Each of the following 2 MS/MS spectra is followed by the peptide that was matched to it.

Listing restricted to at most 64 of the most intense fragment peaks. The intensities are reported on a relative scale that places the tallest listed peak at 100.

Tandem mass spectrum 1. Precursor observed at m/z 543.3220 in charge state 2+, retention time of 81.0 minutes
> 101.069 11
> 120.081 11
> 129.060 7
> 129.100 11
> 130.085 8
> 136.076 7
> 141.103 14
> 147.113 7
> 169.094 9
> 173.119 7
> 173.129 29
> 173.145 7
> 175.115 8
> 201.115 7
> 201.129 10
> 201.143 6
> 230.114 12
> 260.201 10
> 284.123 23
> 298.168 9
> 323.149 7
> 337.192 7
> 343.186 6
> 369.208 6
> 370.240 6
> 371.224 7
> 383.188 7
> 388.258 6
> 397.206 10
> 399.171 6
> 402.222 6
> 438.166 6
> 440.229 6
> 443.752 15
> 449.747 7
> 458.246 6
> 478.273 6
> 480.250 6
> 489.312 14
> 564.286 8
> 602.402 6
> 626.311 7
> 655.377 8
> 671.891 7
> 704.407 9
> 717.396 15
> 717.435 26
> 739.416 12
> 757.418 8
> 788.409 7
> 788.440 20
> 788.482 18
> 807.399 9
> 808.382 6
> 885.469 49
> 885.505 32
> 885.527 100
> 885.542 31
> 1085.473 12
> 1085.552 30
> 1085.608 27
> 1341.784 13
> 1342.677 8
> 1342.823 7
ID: TVPADITQIK (99%)
What each peak is:
885.505  y8
173.129  a2
1085.608  precursor
284.123  internal-PAD
788.440  y7
717.396  y6
489.312  y4
101.069  imm(Q)
129.100  y1-H2O
201.129  b2
260.201  y2
397.206  internal-PADI
298.168  b3
130.085  y1-NH3
147.113  y1
371.224  y3-NH3
626.311  internal-PADITQ
383.188  internal-VPAD
602.402  y5
369.208  b4
388.258  y3
370.240  y3-H2O

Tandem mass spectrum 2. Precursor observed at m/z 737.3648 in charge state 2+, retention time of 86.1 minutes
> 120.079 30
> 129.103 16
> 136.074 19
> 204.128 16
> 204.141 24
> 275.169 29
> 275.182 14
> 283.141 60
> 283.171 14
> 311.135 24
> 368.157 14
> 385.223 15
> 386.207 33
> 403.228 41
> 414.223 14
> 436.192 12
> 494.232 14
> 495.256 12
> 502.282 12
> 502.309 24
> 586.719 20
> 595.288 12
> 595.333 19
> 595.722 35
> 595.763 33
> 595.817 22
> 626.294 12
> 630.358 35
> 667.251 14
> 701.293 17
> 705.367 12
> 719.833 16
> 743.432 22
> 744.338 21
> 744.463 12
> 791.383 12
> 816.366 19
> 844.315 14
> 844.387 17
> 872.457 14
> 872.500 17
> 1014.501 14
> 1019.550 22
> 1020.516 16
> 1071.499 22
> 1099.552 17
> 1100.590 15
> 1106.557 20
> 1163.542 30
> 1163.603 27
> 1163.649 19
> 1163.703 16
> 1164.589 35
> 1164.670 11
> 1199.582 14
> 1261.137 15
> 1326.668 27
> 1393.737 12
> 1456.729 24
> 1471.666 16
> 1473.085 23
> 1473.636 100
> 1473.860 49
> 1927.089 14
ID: FYGSM[+15.9949]ELQVQAGK (99%)
What each peak is:
283.141  a2
403.228  y4
630.358  y6
386.207  y4-NH3
120.079  imm(F)
1163.542  y11
275.169  y3
1326.668  y12
311.135  b2
502.309  y5
743.432  y7
1071.499  b9
1019.550  y9
1106.557  y10
136.074  imm(Y)
816.366  a7
872.500  y8
844.387  b7
129.103  y1-H2O
204.128  y2
385.223  y4-H2O
368.157  b3
1199.582  b10
705.367  precursor-CH4SO^2

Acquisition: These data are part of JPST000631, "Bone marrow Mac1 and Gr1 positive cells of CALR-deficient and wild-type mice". Material from Mus musculus was analysed. Sample details: material: bone marrow Mac1+ Gr1+ cells; genotype: wild type (Mx-cre;Calr+/+). The protein sample was treated with trypsin for digestion. MS/MS acquired on TripleTOF 5600.